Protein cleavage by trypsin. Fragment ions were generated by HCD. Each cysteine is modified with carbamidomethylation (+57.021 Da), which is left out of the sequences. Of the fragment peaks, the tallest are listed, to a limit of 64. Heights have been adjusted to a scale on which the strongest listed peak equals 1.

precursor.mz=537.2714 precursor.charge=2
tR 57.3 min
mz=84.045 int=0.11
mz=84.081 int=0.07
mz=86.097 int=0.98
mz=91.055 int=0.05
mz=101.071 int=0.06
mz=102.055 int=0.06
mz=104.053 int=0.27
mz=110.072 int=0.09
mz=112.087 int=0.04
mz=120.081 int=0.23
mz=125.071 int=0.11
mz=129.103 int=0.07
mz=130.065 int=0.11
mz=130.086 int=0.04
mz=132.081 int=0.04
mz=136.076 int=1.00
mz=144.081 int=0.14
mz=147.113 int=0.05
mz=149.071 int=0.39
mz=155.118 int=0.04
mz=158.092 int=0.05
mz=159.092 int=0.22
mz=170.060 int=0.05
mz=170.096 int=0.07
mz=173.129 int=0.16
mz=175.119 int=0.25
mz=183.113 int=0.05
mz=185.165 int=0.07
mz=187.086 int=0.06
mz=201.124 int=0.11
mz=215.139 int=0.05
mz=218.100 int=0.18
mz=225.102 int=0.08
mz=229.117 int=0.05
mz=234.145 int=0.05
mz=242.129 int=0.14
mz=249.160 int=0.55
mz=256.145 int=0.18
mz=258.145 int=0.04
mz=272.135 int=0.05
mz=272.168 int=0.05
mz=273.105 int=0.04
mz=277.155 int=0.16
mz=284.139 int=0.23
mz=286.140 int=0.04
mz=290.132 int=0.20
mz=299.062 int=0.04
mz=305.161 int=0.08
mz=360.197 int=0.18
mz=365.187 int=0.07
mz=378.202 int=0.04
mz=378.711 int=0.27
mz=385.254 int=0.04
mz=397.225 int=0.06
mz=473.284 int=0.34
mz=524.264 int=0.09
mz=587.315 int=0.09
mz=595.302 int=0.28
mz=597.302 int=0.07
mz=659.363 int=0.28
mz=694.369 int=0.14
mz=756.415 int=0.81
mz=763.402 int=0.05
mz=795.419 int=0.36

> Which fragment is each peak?
175.119: y1 +R; 360.197: y3 +AN; 473.284: y4 +L; 659.363: y5 +W; 756.415: y6 +P; 378.711: y6++; 158.092: y1-NH3; 272.135: y2-NH3; 290.132: a2; 397.225: internal PWL; 86.097: immonium L/I; 104.053: immonium M; 112.087: immonium R-NH3; 159.092: immonium W

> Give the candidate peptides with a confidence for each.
{"WMPWLANR": "99%"}
Further peaks fit a co-eluting peptide: YLTVAAMFR (2+), giving 277.155: b2; 378.202: b3; 524.264: y4; 595.302: y5; 694.369: y6; 795.419: y7